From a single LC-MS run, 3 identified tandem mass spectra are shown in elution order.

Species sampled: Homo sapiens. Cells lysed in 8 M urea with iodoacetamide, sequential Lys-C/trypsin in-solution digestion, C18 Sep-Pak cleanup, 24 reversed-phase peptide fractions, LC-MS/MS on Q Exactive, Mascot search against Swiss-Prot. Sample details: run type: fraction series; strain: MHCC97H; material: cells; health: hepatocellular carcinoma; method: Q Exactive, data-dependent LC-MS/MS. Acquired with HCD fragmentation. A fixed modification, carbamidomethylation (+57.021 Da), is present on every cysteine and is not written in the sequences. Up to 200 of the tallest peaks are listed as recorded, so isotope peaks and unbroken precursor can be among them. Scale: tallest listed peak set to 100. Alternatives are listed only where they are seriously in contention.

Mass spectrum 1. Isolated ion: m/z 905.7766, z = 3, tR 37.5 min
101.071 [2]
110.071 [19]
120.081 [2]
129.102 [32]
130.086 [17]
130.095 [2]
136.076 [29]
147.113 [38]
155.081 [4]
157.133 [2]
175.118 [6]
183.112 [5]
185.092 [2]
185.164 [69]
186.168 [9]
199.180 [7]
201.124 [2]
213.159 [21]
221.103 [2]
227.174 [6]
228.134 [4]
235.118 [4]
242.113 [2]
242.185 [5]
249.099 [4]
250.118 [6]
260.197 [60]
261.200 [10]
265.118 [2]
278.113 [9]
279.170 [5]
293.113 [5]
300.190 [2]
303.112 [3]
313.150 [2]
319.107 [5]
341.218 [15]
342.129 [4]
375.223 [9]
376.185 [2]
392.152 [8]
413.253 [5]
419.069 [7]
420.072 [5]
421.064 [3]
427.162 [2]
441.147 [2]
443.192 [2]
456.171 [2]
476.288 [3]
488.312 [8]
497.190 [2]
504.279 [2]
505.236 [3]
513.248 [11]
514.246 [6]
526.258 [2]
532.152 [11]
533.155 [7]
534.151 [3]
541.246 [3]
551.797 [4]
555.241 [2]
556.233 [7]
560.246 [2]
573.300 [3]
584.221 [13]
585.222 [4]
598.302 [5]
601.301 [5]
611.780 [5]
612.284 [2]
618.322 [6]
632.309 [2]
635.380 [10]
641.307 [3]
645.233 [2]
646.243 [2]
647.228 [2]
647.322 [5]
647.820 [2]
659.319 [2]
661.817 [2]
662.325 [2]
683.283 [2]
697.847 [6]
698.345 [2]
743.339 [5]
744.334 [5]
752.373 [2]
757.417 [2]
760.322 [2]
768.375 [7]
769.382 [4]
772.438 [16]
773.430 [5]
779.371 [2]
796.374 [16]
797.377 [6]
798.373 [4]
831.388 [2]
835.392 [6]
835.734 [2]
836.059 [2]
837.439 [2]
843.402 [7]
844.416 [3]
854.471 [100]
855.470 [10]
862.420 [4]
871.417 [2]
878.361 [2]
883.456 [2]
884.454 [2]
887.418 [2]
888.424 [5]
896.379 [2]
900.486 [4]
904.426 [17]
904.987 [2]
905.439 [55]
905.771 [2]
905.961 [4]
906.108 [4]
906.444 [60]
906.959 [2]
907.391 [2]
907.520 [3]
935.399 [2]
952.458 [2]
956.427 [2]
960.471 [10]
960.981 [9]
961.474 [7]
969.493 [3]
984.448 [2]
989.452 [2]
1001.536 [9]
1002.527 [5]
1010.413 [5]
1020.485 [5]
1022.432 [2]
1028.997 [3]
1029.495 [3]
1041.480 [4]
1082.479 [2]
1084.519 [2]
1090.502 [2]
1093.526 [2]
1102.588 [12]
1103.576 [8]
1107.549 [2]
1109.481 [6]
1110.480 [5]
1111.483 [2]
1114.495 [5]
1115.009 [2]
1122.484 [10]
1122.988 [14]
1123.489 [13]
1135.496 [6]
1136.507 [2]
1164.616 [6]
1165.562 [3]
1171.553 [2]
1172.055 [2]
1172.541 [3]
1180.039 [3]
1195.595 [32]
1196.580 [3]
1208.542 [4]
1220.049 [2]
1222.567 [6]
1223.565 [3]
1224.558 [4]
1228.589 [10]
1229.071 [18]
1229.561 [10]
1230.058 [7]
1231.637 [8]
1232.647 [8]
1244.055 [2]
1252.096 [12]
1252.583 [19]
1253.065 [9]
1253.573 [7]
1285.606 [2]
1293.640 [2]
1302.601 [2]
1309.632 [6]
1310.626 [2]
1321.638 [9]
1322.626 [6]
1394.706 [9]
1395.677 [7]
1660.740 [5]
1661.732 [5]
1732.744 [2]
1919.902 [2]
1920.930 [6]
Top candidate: (+43.01)-LVSGMQHPGSAGGVYETTQHFIDIK - high, 99%
PTMs: carbamylation on the N-terminus
Calculated mass: 2714.3122 Da
Error: -1.6 ppm
Backbone bonds with an ion: 16 of 24
Observed mass: 2714.308 Da
Order not fixed by the main ion series: L1-Q6, P8-G9, S10-G12
Identified fragments: y2 260.197 | y1 147.113 | a1 129.102 | immonium Y 136.076 | immonium H 110.071 | y1-17 130.086 | b7 796.374 | y6 772.438 | y9 1102.588 | b5-18 513.248 | y5 635.380 | y18^2+ 960.471 | b23^2+ 1228.589 | y2 M+1 261.200 | y3 375.223 | y18^2+ M+1 960.981 | b14 1321.638 | y8 1001.536 | y11 1394.706 | y10 M+1 1232.647 | y10 1231.637 | y4 488.312 | b13 1222.567 | b7 M+1 797.377 | y11^2+ 697.847 | y2-18 242.185 | b21^2+ 1114.495 | b13^2+ 611.780 | y19-17^2+ 1020.485 | y7 900.486 | p^3+ M+1 906.108 | y9^2+ 551.797 | b6-18 641.307 | y19^2+ M+1 1029.495 | b13 M+1 1223.565 | y19^2+ 1028.997 | b12 1165.562 | FID internal 376.185 | b13^2+ M+1 612.284 | b6 659.319 | y11^2+ M+1 698.345 | b23-17^2+ 1220.049 | y16^2+ 883.456 | immonium F 120.081 | a14 1293.640 | p^3+ 905.771 | y20-17^2+ 1084.519 | b11-18 1090.502 | PGS internal 242.113 | immonium Q 101.071 | PGSA internal 313.150

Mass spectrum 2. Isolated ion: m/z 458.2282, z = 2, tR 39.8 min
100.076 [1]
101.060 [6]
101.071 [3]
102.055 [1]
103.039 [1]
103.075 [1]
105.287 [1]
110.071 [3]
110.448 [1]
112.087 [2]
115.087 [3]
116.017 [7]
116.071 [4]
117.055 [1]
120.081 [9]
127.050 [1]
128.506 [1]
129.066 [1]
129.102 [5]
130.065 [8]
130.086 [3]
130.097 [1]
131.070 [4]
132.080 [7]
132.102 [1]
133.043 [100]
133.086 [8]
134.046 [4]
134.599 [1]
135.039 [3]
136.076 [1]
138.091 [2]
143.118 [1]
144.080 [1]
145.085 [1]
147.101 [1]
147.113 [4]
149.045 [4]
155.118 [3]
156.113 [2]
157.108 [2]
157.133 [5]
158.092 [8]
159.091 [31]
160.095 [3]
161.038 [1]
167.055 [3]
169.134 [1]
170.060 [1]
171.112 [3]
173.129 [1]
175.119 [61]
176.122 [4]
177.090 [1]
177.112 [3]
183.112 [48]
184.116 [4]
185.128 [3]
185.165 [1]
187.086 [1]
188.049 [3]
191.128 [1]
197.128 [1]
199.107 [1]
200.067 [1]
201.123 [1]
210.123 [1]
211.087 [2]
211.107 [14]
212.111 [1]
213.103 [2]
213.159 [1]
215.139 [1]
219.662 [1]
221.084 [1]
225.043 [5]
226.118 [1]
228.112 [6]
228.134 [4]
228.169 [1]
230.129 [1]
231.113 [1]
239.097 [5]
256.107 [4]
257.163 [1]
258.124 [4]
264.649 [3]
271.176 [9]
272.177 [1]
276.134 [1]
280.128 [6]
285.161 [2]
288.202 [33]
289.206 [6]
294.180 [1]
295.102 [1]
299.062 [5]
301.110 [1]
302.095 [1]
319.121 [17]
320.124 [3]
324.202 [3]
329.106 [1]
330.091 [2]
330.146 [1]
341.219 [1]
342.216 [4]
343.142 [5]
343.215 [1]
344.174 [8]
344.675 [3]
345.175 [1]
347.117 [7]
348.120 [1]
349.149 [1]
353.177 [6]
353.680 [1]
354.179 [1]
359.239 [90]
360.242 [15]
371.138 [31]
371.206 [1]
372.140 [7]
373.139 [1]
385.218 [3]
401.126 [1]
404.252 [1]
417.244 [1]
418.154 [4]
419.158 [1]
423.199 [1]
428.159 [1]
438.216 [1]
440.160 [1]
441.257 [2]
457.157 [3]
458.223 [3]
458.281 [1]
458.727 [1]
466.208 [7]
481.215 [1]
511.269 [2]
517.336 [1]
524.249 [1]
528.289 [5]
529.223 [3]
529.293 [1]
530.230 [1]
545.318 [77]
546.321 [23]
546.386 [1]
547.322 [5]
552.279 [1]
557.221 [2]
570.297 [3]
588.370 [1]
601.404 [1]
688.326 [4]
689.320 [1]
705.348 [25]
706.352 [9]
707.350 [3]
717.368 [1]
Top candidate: (-17.03)-QVCWALR - high, 98%
PTMs: cyclisation to pyroglutamate on the N-terminus
Calculated mass: 914.4433 Da
Error: -1.5 ppm
Backbone bonds with an ion: 5 of 6
Observed mass: 914.442 Da
Order not fixed by the main ion series: Q1-V2
Identified fragments: immonium C(cam) 133.043 | y3 359.239 | y4 545.318 | y1 175.119 | a2 183.112 | y2 288.202 | immonium W 159.091 | b3 371.138 | y5 705.348 | y4 M+1 546.321 | CW-28 internal 319.121 | y3 M+1 360.242 | b2 211.107 | y5 M+1 706.352 | y2-17 271.176 | y1-17 158.092 | CW internal 347.117 | b3 M+1 372.140 | y2 M+1 289.206 | y5^2+ 353.177 | y4 M+2 547.322 | AL-28 internal 157.133 | y4-17 528.289 | a3 343.142 | WA internal 258.124 | a2 M+1 184.116 | y3-17 342.216 | y1 M+1 176.122 | y5-17 688.326 | CWA internal 418.154 | immonium C(cam) M+1 134.046 | AL internal 185.128 | immonium W M+1 160.095 | a4 529.223 | CW-28 internal M+1 320.124 | y5 M+2 707.350 | y4-17^2+ 264.649 | immonium Q 101.071 | b4 557.221 | immonium R-17 112.087 | y1-18 157.108 | y5^2+ M+1 353.680 | CW internal M+1 348.120 | b2 M+1 212.111 | y5^2+ M+2 354.179 | CWA internal M+1 419.158 | y2-17 M+1 272.177 | y4-17 M+1 529.293 | WAL internal 371.206 | WA-28 internal 230.129 | a4 M+1 530.230

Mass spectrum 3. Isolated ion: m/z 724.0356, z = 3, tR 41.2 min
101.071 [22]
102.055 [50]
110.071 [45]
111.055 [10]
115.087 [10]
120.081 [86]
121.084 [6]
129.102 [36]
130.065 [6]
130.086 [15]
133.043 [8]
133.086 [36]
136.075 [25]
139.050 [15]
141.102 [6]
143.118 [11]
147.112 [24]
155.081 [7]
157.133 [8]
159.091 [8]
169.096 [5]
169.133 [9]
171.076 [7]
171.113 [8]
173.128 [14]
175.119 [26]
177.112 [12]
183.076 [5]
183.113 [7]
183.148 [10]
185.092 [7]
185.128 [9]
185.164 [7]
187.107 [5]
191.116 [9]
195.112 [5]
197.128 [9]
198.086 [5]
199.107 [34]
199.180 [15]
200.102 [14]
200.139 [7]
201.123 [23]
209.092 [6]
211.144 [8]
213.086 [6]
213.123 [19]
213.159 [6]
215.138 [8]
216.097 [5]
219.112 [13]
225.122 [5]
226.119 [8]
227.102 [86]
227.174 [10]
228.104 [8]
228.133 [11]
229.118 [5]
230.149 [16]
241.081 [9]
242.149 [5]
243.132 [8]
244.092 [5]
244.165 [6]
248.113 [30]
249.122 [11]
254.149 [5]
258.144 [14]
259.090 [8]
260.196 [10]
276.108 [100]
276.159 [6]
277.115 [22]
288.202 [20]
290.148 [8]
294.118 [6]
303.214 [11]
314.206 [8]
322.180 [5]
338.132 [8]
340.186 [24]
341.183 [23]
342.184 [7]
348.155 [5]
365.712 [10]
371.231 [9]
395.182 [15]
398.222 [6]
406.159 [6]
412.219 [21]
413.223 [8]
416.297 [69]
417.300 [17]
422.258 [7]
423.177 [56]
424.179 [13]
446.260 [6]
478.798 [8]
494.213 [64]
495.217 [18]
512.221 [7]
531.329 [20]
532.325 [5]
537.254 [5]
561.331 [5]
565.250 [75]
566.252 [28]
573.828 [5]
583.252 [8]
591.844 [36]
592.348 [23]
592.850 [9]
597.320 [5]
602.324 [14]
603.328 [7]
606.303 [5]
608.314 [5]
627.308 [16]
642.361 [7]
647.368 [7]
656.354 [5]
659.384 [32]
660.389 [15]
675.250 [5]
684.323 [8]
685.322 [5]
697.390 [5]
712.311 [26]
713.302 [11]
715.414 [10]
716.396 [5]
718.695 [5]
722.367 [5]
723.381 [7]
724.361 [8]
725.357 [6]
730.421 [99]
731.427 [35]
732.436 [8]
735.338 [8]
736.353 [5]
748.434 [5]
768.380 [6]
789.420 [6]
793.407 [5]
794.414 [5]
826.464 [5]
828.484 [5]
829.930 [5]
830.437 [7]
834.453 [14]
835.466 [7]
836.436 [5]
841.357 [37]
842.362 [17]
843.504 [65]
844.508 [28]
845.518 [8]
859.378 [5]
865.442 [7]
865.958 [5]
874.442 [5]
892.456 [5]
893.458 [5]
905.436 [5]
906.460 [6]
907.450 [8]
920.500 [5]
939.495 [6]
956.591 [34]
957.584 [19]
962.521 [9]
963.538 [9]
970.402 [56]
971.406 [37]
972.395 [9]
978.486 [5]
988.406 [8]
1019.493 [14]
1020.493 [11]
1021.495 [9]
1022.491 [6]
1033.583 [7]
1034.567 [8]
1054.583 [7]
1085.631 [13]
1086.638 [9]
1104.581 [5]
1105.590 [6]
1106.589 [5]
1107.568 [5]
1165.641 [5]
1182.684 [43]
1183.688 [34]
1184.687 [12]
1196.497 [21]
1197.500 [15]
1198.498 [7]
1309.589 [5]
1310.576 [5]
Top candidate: (+42.01)-GGHFAAFEEPELLAQDIRK - high, 99%
PTMs: acetylation on the N-terminus
Calculated mass: 2169.0855 Da
Error: -0.2 ppm
Backbone bonds with an ion: 13 of 18
Observed mass: 2169.085 Da
Order not fixed by the main ion series: G1-H3, F4-A5, A6-E8
Identified fragments: b3-18 276.108 | y6 730.421 | immonium F 120.081 | EP internal 227.102 | b6-18 565.250 | y3 416.297 | y7 843.504 | b5-18 494.213 | b4-18 423.177 | b9-18 970.402 | immonium E 102.055 | immonium H 110.071 | y10 1182.684 | b9-18 M+1 971.406 | b8-18 841.357 | y1-18 129.102 | y10^2+ 591.844 | y6 M+1 731.427 | EP-28 internal 199.107 | y8 956.591 | y10 M+1 1183.688 | y5 659.384 | b6-18 M+1 566.252 | y7 M+1 844.508 | PEL internal 340.186 | y1 147.112 | y10^2+ M+1 592.348 | DI-28 internal 201.123 | immonium Q 101.071 | b3-18 M+1 277.115 | b11-18 1196.497 | y4 531.329 | b5-18 M+1 495.217 | b8-18 M+1 842.362 | y3 M+1 417.300 | b11-18 M+1 1197.500 | b2-18 139.050 | y5 M+1 660.389 | LL-28 internal 199.180 | y1-17 130.086 | AQ internal 200.102 | FA internal 219.112 | b4-18 M+1 424.179 | y9 1085.631 | y10 M+2 1184.687 | y2 303.214 | LL internal 227.174 | y6^2+ 365.712 | y10^2+ M+2 592.850 | FA-28 internal 191.116 | LA internal 185.128 | y9 M+1 1086.638 | EE-18 internal 241.081 | y6 M+2 732.436 | EE internal 259.090 | b9 988.406 | y8^2+ 478.798 | EL-28 internal 215.138 | LA-28 internal 157.133 | y7 M+2 845.518 | FAA internal 290.148 | EL internal 243.132 | EP internal M+1 228.104 | y7^2+ 422.258 | b11-18 M+2 1198.498 | y11-18^2+ 647.368 | y5-17 642.361 | y3-17^2+ 200.139 | b5 512.221 | EP-18 internal 209.092 | FEE internal 406.159 | b3 294.118 | immonium F M+1 121.084 | b12-18 1309.589 | DI internal 229.118 | AFE internal 348.155 | QD-28 internal 216.097 | b8 859.378 | QD internal 244.092 | EL-18 internal 225.122